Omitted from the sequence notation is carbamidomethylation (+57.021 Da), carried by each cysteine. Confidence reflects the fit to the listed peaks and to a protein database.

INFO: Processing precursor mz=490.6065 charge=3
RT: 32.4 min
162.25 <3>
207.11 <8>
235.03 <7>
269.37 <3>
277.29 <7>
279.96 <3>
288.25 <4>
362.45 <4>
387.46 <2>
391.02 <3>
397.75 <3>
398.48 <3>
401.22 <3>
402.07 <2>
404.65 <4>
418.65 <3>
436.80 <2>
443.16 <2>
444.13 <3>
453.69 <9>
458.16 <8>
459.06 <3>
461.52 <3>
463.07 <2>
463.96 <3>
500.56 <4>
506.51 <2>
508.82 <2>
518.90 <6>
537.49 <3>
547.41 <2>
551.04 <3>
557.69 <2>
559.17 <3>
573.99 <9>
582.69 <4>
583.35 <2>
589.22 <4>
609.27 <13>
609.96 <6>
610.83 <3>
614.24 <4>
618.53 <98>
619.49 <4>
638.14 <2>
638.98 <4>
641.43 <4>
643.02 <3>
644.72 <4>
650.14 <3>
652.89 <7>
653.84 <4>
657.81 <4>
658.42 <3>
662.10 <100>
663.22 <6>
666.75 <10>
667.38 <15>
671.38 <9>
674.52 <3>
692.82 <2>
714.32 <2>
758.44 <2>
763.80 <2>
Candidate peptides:
- FSAQLEKEYKVK, confident, 99%
Chemical formula: C68H108N16O20
Intensity explained: 56%
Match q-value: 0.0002
Source protein: Glycogen phosphorylase, brain form (Pygb, Q8CI94)
Organism: Mus musculus
Observed mass: 1468.798 Da
Order not shown by the fragments: A3-L5, E6-E8, Y9-K12
Peak labels: y4 = 537.49; y10(2+) = 618.53; y11(2+) = 662.10; b2 = 235.03; b5 = 547.41; y9-H2O(2+) = 573.99; y10-H2O(2+) = 609.27; b8-H2O(2+) = 458.16; a2 = 207.11; y7-H2O(2+) or y7-NH3(2+) = 453.69

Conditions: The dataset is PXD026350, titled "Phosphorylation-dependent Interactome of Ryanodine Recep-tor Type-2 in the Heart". The origin of the sample is Mus musculus. Sample conditions: material: heart ventricle lysate. Peptides were produced with trypsin as the protease. For these measurements the instrument was LTQ Orbitrap Discovery and fragmentation was done by CID. MS2 resolution: low (0.5 m/z tolerance).